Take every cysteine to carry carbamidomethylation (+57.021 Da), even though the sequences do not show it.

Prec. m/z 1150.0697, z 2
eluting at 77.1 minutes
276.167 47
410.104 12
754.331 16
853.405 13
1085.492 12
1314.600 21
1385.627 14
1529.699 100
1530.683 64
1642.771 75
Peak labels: 276.167 is y2 +TR, 754.331 is y6, 853.405 is y7 +V, 1085.492 is y9 +TM, 1314.600 is y11 +TQ, 1385.627 is y12 +A, 1529.699 is y14 +GS, 1642.771 is y15 +L
Possible peptides: {"TTGIANVLGSATQTMVSEFDTR": "90%"}
PTMs: none
Precursor error: +3.8 ppm
Intensity explained: 80%
Protein match: Kinesin (BruAb1_1029, Q57DA5)
Organism: Brucella abortus
Residues the ladder does not order: T1-V7, G9-S10, T12-Q13, T14-M15, S17-D20, T21-R22

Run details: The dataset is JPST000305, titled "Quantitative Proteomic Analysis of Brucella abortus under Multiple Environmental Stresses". Sample origin: Brucella abortus. Sample conditions: strain: 104-M; material: cells. Proteolysis: trypsin. The peptides were measured on Q Exactive.